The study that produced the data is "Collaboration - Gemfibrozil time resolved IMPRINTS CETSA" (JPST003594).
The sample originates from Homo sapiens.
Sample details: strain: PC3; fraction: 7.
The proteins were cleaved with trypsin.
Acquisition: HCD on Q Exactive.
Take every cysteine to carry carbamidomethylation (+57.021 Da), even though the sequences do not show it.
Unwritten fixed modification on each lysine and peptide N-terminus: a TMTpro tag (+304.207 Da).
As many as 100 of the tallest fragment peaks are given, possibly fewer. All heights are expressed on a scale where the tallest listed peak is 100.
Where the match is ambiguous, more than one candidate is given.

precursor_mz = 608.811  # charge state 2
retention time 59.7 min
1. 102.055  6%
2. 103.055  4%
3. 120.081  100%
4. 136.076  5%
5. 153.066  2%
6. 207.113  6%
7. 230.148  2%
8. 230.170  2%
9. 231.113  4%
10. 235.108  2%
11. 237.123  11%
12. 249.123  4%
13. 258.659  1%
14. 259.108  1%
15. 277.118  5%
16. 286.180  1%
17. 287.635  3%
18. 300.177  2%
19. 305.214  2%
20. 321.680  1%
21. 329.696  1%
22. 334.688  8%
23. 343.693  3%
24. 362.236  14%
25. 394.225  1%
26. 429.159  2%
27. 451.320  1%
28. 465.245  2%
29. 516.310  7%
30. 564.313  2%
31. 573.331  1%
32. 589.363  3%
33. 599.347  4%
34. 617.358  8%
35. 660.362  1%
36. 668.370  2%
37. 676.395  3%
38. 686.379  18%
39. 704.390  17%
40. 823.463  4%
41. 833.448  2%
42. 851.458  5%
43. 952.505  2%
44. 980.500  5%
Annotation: y2 +FA at 237.123; b1 +G at 362.236; b3 +PG at 516.310; b4 +T at 617.358; b5 +S at 704.390; b6 +F at 851.458; b7 +E at 980.500; b4-18 at 599.347; b5-18 at 686.379; b6-18 at 833.448; a4 at 589.363; a5 at 676.395; a6 at 823.463; a7 at 952.505; internal SF-28 at 207.113; internal SF at 235.108; internal FE-28 at 249.123; internal FE-18 at 259.108; internal FE at 277.118; imm. E at 102.055; imm. F at 120.081; intact tag at 305.214
Putative peptide: GPGTSFEFA
Est. probability: 0.99
PTMs: only the fixed ones
Elemental formula: C50[13C]7H82N10[15N]2O17
Calculated monoisotopic mass: 1215.6096 Da
Matched intensity: 82%
From protein: Parkinson disease protein 7 (PARK7, Q99497)
Species: Homo sapiens
Measured neutral mass: 1215.607 Da
Order not fixed by the main ion series: P2-G3, F8-A9